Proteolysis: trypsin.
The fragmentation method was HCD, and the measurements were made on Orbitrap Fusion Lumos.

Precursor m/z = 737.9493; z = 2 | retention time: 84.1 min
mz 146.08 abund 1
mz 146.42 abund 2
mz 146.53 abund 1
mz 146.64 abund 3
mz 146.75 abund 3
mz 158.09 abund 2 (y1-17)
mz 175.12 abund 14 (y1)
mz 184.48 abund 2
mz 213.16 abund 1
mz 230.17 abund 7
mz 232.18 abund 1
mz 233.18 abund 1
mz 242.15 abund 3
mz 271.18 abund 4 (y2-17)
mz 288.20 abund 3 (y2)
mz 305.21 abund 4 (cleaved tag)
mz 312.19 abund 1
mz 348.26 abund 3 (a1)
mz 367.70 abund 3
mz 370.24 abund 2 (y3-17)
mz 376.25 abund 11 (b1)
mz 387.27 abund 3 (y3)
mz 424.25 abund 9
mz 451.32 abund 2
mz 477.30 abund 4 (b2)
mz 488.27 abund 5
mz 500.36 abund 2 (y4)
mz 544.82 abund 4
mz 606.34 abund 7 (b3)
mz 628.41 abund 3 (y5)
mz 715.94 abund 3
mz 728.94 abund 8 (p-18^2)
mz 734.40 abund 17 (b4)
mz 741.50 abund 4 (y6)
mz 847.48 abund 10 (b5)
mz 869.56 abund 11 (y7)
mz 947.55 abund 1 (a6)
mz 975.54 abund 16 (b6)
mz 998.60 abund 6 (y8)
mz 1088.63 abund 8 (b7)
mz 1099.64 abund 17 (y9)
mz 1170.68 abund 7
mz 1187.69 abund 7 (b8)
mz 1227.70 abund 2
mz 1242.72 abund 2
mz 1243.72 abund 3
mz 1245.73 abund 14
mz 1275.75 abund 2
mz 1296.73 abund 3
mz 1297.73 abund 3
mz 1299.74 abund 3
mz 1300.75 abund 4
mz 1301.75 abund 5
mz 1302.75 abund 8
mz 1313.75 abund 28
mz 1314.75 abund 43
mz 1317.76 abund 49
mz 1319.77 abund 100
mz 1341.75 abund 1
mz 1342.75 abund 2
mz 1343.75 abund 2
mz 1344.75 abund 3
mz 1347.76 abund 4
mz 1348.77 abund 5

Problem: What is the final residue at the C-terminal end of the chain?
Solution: Arginine, written R.

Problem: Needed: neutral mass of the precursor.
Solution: 1473.884 Da, which is the difference m/z − 1.00728 multiplied by 2.

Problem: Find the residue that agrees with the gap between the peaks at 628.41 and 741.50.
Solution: The gap is 113.09, which matches leucine or isoleucine (L/I), residue mass 113.08.

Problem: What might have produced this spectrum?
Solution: [TMTpro]-ATEQLQIVLR [confident, 99%]

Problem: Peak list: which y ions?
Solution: y1, y2, y3, y4, y5, y6, y7, y8 and y9.

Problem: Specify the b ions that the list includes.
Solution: b1, b2, b3, b4, b5, b6, b7 and b8.

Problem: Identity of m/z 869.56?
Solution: The m/z 869.56 peak is y7, meaning the last 7 residues (QLQIVLR), charge 1+.